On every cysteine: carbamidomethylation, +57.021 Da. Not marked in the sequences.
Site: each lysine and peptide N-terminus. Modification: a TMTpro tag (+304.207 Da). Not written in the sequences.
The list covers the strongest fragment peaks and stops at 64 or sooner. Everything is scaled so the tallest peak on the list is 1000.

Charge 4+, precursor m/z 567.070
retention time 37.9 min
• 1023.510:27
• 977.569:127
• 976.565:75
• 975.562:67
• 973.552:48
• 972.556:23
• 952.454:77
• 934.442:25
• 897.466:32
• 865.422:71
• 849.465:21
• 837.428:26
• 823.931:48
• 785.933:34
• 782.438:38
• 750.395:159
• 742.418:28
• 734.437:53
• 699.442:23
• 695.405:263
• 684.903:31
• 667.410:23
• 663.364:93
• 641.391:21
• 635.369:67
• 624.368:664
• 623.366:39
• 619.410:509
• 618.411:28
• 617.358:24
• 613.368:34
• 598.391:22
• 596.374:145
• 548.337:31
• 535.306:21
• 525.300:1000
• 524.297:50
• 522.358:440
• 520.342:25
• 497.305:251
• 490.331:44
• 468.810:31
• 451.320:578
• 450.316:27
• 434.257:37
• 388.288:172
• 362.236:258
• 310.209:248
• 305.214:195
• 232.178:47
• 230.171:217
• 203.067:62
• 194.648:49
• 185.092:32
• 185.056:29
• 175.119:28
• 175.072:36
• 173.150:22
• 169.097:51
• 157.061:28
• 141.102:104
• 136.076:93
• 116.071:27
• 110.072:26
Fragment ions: y1 (451.32), y2 (522.36), y3 (619.41), y3^2 (310.21), y4 (734.44), y5 (849.47), y6^2 (641.39), y7^2 (684.90), y8^2 (742.42), y9^2 (785.93), y9^3 (524.30), b1 (362.24), b2 (525.30), b3 (624.37), b4 (695.41), b5 (782.44), b6 (897.47), b10^2 (823.93), a2 (497.31), a3 (596.37), a4 (667.41), internal PA-28 (141.10), internal PA (169.10), internal SN(deam)-28 (175.07), internal SN(deam)-18 (185.06), internal SN(deam) (203.07), internal SK (520.34), internal KD (548.34), internal N(deam)SK-18 (617.36), internal N(deam)SK (635.37), internal KDD (663.36), internal N(deam)SKD (750.40), imm(Y) (136.08), intact tag (305.21)
Peptide call: GYVASN(deam)SKDDPAK
Posterior probability: 99%
Intensity explained: 79%; Bonds covered: 12 of 12; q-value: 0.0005

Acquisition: The sample originates from Arabidopsis thaliana. The sample: material: seedlings; medium: MS solid medium. Enzyme: trypsin. Fragmentation: HCD; instrument: Q Exactive HF.